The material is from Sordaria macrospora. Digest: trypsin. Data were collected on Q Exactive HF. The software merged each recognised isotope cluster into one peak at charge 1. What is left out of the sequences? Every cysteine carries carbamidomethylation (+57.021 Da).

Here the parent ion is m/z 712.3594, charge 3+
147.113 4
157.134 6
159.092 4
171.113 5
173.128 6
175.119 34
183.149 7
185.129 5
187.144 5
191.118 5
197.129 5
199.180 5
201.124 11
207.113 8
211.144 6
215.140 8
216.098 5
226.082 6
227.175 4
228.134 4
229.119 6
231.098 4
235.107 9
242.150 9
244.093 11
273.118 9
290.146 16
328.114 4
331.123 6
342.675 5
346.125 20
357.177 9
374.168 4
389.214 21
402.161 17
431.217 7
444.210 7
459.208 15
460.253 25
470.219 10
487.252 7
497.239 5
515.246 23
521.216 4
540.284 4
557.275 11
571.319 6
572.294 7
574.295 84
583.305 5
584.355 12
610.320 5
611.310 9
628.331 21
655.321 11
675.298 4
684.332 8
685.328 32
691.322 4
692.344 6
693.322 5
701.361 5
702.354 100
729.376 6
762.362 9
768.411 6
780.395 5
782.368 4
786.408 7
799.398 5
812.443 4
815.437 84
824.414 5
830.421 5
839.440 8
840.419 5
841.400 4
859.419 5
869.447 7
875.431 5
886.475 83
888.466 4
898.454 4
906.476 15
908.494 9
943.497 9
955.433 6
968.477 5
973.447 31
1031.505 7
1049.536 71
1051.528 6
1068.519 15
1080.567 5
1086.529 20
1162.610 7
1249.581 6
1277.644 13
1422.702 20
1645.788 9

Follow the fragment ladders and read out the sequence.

Precursor: m/z 712.3594; charge: 3+; neutral mass: 2134.056 Da.

With water plus a proton (19.018) as the starting point, the y ladder from the C-terminus reads:
y1 175.119: +156.101 = R
y2 290.146: +115.027 = D
y3 389.214: +99.068 = V
y4 460.253: +71.039 = A
y5 574.295: +114.042 = N
y6 702.354: +128.059 = Q
y7 815.437: +113.083 = L/I
y8 886.475: +71.038 = A
y9 1049.536: +163.061 = Y
y10 1162.610: +113.074 = L/I
y11 1277.644: +115.034 = D
From: last y ion; to: whole peptide (MH+); difference: 857.42 = a stretch of undetermined residues

Starting from a proton (1.007), the b series reads from the N-terminus:
b? 273.118: +272.111 = a stretch of undetermined residues
b? 402.161: +129.043 = E
b? 515.246: +113.085 = L/I
b? 628.331: +113.085 = L/I
b? 729.376: +101.045 = T
b? 973.447: +244.071 = a gap consistent with D + E, or M(+15.99) + P
b? 1086.529: +113.082 = L/I

Between the cleavages of b 729.376 and y 1277.644, by the precursor mass: 129.05 = E

These singly charged ions give only part of the sequence: (272.111 Da)ELLTEDLYALQNAVDR. I and L are not distinguished.

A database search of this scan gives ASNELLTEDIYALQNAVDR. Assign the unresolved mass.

272.111: ASN, 272.112 by calculation
The peptide's calculated mass is 2134.054 Da.

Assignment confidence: 99%
Peak annotations: [(175.119, "y1"), (290.146, "y2"), (389.214, "y3"), (460.253, "y4"), (574.295, "y5"), (702.354, "y6"), (815.437, "y7"), (886.475, "y8"), (1049.536, "y9"), (1162.610, "y10"), (1277.644, "y11"), (273.118, "b3"), (402.161, "b4"), (515.246, "b5"), (628.331, "b6"), (729.376, "b7"), (973.447, "b9"), (1086.529, "b10"), (685.328, "y6-NH3"), (342.675, "y6-H2O++"), (869.447, "y8-NH3"), (497.239, "b5-H2O"), (610.320, "b6-H2O"), (841.400, "b8-NH3"), (955.433, "b9-H2O"), (1068.519, "b10-H2O"), (374.168, "a4"), (487.252, "a5"), (157.134, "internal AL-CO"), (171.113, "internal AV"), (185.129, "internal AL"), (187.144, "internal LT-CO"), (197.129, "internal LT-H2O"), (199.180, "internal LL-CO"), (201.124, "internal DI-CO"), (207.113, "internal YA-CO"), (215.140, "internal LT"), (216.098, "internal NE-CO"), (226.082, "internal NE-H2O"), (227.175, "internal LL"), (229.119, "internal DI"), (231.098, "internal TE"), (235.107, "internal YA"), (242.150, "internal LQ"), (244.093, "internal NE"), (328.114, "internal TED-H2O"), (331.123, "internal SNE"), (346.125, "internal TED"), (357.177, "internal NEL"), (444.210, "internal SNEL"), (459.208, "internal LTED")]